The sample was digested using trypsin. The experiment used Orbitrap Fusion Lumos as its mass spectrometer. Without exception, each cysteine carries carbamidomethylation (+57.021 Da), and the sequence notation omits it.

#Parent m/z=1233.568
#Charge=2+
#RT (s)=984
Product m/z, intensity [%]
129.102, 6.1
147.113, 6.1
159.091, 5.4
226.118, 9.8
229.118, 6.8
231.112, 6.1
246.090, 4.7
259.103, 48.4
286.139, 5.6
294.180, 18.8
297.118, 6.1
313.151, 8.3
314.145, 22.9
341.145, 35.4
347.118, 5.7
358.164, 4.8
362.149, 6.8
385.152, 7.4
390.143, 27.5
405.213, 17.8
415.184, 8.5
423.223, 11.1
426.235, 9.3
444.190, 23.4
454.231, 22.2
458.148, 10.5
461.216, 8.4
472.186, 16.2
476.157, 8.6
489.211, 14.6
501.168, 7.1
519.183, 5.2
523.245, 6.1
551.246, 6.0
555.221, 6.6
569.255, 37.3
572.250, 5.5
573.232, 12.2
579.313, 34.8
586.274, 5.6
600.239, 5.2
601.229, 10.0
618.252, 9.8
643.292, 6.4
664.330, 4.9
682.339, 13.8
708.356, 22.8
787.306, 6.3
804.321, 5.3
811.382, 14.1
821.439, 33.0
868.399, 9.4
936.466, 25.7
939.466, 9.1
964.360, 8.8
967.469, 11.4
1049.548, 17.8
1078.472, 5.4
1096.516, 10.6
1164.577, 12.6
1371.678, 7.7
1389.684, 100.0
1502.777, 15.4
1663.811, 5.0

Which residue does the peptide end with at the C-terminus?
Lysine (K)

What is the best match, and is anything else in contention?
SGNMVEWCLPQDIDLEGVEFK
Confidence: high, 99%

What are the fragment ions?
129.102: y1-18 | 147.113: y1 | 159.091: immonium W | 226.118: internal PQ | 229.118: internal VE | 231.112: a3 | 246.090: internal NM | 259.103: b3 | 286.139: internal EGV | 294.180: y2 | 341.145: internal PQD | 347.118: internal WC | 362.149: a4 | 390.143: b4 | 405.213: y3-18 | 415.184: internal DLEG | 423.223: y3 | 454.231: internal LPQD | 458.148: internal EWC-18 | 461.216: a5 | 472.186: b5-17 | 476.157: internal EWC | 489.211: b5 | 569.255: internal PQDID | 579.313: y5 | 600.239: b6-18 | 601.229: b6-17 | 618.252: b6 | 682.339: internal PQDIDL | 708.356: y6 | 787.306: b7-17 | 821.439: y7 | 936.466: y8 | 964.360: b8 | 1049.548: y9 | 1164.577: y10 | 1371.678: y12-18 | 1389.684: y12 | 1502.777: y13